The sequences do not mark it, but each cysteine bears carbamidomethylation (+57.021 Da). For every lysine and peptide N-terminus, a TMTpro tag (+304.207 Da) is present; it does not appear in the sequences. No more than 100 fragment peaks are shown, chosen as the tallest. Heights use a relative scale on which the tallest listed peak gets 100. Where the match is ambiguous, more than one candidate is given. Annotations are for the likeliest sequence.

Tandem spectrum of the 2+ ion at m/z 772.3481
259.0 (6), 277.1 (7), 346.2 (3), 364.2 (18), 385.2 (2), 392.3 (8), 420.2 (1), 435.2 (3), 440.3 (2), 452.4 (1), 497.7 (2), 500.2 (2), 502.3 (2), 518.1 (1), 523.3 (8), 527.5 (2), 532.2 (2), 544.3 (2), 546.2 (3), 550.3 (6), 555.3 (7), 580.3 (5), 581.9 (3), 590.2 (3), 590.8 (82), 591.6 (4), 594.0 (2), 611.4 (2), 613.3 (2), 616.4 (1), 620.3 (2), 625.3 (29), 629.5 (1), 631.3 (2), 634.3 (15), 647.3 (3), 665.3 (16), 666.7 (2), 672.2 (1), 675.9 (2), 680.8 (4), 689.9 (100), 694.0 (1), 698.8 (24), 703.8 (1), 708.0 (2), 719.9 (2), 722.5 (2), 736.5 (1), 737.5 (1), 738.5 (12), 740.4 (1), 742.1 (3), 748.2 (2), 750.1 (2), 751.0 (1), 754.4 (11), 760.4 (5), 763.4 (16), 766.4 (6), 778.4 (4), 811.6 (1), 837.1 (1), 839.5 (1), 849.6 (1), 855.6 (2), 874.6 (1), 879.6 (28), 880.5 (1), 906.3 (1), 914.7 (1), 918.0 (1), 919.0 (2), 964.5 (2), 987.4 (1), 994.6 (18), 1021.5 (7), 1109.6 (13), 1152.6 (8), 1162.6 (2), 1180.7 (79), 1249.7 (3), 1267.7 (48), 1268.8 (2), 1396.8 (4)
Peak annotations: y2 (277.1), y3 (364.2), y5 (550.3), y6 (665.3), y7 (778.4), y9 (1021.5), b1 (392.3), b2 (523.3), b3 (580.3), b4 (766.4), b5 (879.6), b6 (994.6), b8 (1180.7), b9 (1267.7), b10 (1396.8), y3-H2O (346.2), y6-H2O (647.3), y7-H2O (760.4), b9-H2O (1249.7), a4 (738.5), precursor-H2O^2 (763.4), b5 M+1 (880.5), b9 M+1 (1268.8)
Likeliest peptide: SMGWLDEGSEE
Confidence: toss-up
Other candidates: SMGWLDESGEE (long shot)
Observed mass: 1542.682 Da

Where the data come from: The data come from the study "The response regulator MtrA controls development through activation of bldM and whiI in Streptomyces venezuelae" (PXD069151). The specimen is from Streptomyces venezuelae. Recorded for this sample: strain: NRRL B-65442; material: mycelium from agar colonies; time: 5 days; mixed channels: wild type and mtrA deletion, each on MYM agar and R2YE agar; genome: NZ_CP018074.1. Proteins were digested with trypsin. For these measurements the instrument was Orbitrap Eclipse and fragmentation was done by CID. MS2 resolution: low (0.5 m/z tolerance).